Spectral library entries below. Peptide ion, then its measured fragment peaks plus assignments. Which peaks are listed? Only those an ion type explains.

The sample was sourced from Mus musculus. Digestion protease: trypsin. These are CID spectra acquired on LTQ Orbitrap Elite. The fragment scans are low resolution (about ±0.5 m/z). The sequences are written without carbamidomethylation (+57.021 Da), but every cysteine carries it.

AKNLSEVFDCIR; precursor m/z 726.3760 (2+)
296.2	9	b3-H2O
314.2	8	b3
410.4	9	b4-NH3
427.5	14	b4
448.2	59	y3
449.4	13	y3 M+1
514.4	15	b5
563.2	32	y4
564.4	12	y4 M+1
625.5	9	b6-H2O
643.6	19	b6
691.0	10	y11++
710.4	72	y5
711.5	28	y5 M+1
717.5	9	parent-H2O++
742.6	14	b7
809.4	62	y6
810.4	22	y6 M+1
938.4	37	y7
939.4	15	y7 M+1
1004.8	34	b9
1005.6	16	b9 M+1
1025.6	100	y8
1026.7	48	y8 M+1
1138.7	23	y9
1139.7	12	y9 M+1
1252.7	65	y10
1253.8	39	y10 M+1
Match confidence: 90%

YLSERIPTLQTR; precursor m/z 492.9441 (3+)
249.2	14	a2
277.1	9	b2
358.4	6	y6++
481.2	14	b8++
592.1	19	y10-H2O++
601.1	100	y10++
657.8	5	y11++
Match confidence: 99%

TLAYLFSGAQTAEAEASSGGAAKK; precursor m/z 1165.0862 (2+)
691.5	28	b6-H2O
705.6	17	y8
776.8	55	y9
905.8	28	y10
941.1	13	y20++
976.8	50	y11
1052.9	17	b10
1105.8	80	y12
1176.8	27	y13
1278.0	82	y14
1388.9	17	y15-NH3
1406.1	40	y15
1425.0	25	b14
1477.0	37	y16
1534.1	45	y17
1535.1	43	y17 M+1
1621.3	100	y18
1622.2	72	y18 M+1
1768.2	68	y19
1769.2	82	y19 M+1
Match confidence: 99%